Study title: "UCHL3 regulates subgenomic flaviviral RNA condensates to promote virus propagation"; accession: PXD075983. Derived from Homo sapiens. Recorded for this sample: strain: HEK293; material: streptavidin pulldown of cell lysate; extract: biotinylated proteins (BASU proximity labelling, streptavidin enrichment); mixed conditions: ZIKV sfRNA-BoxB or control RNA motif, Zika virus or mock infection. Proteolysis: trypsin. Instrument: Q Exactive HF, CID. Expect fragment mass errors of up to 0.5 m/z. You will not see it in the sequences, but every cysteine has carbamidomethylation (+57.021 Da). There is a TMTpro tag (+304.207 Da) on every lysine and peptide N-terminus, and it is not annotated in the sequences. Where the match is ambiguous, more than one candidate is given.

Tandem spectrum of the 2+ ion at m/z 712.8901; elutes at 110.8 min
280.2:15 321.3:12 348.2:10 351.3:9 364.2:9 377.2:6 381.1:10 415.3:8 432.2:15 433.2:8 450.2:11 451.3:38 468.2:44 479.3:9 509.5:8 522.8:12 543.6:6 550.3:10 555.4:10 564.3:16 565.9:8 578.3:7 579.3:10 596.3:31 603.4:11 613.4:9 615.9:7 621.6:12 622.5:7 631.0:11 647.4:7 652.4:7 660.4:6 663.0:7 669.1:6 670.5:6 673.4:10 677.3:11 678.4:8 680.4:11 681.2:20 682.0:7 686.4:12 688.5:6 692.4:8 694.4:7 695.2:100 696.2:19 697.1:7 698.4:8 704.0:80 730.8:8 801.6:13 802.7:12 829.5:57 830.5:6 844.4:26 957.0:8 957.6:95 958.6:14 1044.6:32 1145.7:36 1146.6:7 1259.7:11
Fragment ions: 280.2 y2 +NM[Oxidation], 381.1 y3 +T, 468.2 y4 +S, 596.3 y5 +Q, 603.4 b3 +ALN, 829.5 b5 +IL, 957.6 b6 +Q, 1044.6 b7 +S, 1145.7 b8 +T, 1259.7 b9 +N, 364.2 y3-NH3, 450.2 y4-H2O, 578.3 y5-H2O, 692.4 y6-NH3, 698.4 b4-H2O, 348.2 a1, 688.5 a4, 704.0 precursor-H2O^2+, 830.5 b5 M+1, 958.6 b6 M+1, 1146.6 b8 M+1
Proposed peptide: ALNILQSTNM[Oxidation]
Certainty: confident
Mods: oxidation on M10
Elemental formula: C54[13C]7H106N14[15N]2O20S
Matched intensity: 48%
Bond coverage: 6 of 9
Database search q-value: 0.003
From protein: Replication factor C subunit 5 (RFC5, P40937)
Location: 216-225
Measured neutral mass: 1423.766 Da
Cleavage: one end was not made by the enzyme